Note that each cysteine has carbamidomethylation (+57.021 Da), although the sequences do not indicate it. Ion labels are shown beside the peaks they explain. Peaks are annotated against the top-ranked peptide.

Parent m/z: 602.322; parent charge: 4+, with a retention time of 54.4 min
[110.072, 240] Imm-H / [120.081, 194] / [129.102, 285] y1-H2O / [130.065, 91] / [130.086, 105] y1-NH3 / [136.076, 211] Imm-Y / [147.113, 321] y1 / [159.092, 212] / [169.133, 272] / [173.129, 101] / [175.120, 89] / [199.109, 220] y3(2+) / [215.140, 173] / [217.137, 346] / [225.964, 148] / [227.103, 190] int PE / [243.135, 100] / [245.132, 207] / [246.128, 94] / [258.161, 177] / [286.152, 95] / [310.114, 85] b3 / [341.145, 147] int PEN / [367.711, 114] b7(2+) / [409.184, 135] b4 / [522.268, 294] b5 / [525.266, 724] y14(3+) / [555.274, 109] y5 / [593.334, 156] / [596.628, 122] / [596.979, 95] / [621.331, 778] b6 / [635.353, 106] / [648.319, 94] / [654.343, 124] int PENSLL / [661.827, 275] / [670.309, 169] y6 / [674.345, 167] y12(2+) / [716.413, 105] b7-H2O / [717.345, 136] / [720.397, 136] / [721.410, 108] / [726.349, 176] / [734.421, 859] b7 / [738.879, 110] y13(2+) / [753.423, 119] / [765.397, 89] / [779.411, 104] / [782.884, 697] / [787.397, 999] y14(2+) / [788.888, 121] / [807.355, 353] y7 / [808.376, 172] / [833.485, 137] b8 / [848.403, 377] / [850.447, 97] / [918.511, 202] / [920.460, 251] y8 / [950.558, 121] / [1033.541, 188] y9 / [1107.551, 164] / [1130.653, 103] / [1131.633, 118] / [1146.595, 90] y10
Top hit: GHDVLVLVPENSLLIHDSASYK
Estimated probability: 99%
Formula: C108H172N28O34
Calculated monoisotopic mass: 2405.2591 Da
Explained intensity: 55%
Bond coverage: 16 of 21
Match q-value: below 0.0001
Measured neutral mass: 2405.259 Da

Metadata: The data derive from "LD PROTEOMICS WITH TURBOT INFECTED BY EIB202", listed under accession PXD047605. Species sampled: Scophthalmus maximus. Conditions of this sample: material: liver lipid droplets; time: 48 hours post-injection; treatment: PBS injection (control). Peptides were generated by digestion with trypsin. For these measurements the instrument was Q Exactive HF and fragmentation was done by HCD.